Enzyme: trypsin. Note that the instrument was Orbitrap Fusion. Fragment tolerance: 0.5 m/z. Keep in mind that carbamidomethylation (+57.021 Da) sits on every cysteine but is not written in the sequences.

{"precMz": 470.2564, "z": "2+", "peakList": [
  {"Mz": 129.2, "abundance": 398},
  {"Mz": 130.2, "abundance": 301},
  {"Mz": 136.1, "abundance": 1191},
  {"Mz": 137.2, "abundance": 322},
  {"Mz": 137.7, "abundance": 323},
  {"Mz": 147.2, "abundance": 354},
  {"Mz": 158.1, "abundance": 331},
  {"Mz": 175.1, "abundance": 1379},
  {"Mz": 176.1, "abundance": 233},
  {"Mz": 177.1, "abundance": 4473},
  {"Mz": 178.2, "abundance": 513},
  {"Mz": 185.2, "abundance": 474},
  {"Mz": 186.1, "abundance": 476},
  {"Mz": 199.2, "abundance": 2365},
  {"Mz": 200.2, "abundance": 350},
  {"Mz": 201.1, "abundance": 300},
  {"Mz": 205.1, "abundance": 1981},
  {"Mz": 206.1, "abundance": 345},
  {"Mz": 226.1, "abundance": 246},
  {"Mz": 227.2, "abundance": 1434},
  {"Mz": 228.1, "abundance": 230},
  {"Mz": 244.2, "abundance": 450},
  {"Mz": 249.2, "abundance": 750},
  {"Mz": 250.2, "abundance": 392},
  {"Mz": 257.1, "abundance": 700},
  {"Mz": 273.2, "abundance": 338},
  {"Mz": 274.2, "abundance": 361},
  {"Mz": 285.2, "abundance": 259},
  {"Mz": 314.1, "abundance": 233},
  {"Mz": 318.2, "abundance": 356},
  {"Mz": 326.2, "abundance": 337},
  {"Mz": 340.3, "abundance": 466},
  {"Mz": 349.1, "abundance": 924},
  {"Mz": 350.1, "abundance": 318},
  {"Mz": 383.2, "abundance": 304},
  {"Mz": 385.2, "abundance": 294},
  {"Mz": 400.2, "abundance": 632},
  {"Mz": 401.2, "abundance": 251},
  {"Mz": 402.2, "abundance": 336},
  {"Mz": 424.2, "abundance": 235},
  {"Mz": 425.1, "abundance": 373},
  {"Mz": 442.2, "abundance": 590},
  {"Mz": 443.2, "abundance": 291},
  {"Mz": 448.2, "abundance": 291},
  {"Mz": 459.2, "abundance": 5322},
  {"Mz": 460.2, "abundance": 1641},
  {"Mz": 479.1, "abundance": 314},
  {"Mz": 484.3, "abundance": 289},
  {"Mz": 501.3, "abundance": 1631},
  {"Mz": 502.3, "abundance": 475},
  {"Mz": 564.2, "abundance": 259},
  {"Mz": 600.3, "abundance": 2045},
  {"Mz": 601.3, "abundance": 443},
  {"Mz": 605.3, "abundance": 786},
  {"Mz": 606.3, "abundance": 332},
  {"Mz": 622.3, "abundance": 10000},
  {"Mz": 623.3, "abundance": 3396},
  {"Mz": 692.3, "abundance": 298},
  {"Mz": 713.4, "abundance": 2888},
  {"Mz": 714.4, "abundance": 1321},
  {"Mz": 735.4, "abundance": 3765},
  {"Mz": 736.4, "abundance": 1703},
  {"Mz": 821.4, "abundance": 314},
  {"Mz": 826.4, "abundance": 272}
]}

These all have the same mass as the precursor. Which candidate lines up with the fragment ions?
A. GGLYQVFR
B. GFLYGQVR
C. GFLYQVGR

Option: B; peptide: GFLYGQVR. b and y ions with a match: 3 for A, 9 for B and 7 for C.

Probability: 0.99
Fragment annotation: 622.3 y_5; 459.2 y_4; 177.1 a_2; 735.4 y_6; 623.3 y_5 iso1; 205.1 b_2; 736.4 y_6 iso1; 460.2 y_4 iso1; 175.1 y_1; 136.1 imm Y; 605.3 y_5-NH3; 257.1 y_2-NH3; 274.2 y_2; 318.2 b_3; 402.2 y_3; 606.3 y_5-NH3 iso1; 158.1 y_1-NH3; 385.2 y_3-NH3